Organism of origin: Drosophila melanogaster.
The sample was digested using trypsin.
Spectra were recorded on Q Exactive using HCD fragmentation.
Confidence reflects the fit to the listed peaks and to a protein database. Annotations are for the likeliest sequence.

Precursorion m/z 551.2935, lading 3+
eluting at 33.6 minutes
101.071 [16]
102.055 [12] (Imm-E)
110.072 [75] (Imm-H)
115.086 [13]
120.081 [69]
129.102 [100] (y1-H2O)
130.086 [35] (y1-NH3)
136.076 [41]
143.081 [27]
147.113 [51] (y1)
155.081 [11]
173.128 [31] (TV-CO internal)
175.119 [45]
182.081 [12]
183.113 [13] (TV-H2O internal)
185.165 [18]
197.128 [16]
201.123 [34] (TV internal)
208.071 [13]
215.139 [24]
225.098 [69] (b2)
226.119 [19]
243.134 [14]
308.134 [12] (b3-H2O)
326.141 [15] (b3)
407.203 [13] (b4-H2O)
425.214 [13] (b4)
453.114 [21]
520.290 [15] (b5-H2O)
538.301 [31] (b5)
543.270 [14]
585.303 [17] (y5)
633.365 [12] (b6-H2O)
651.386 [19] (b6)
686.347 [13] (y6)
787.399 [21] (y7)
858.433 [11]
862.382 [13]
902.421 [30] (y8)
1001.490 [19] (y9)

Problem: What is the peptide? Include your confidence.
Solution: SHTVLLVDTTHEATK (firm)